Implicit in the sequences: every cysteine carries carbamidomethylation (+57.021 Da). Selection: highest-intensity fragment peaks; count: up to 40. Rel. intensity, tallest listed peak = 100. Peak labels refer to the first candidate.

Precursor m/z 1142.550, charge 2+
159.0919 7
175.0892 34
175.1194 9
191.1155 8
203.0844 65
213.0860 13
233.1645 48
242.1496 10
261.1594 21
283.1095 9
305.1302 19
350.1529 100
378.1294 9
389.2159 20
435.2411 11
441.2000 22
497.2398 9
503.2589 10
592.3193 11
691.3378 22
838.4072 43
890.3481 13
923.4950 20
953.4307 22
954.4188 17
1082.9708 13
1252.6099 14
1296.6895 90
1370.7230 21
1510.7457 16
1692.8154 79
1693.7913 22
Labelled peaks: y3 at 389.2159, y4 at 503.2589, y6 at 691.3378, y7 at 838.4072, y8 at 953.4307, y11 at 1252.6099, y15 at 1692.8154, b2 at 203.0844, b3 at 350.1529, a2 at 175.0892, int. PD at 213.0860, int. FL-CO at 233.1645, int. LQ at 242.1496, int. FL at 261.1594, int. PDLD at 441.2000
Sequence: AMFLQPDLDSLVDFSTNNQK as its M+1 isotope
Reliability: fairly high
Modifications: none; Molecular formula: C100H155N25O34S; Monoisotopic mass: 2282.0889 Da; Intensity explained: 63%; Cleavages seen: 9 of 19; Source protein: Myb-binding protein 1A (MYBBP1A, Q9BQG0); Residues: 412-431; Organism: Homo sapiens; Order taken from the database: A1-M2, L4-Q5, P6-D9, S10-V12, S15-T16, N18-K20

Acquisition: Derived from Homo sapiens. Conditions of this sample: material: colon mucosa biopsy (sigmoid); clinical group: healthy control; method: nanoLC C18, Q Exactive Plus, positive DDA, label-free. Digest: trypsin. The method of fragmentation was HCD.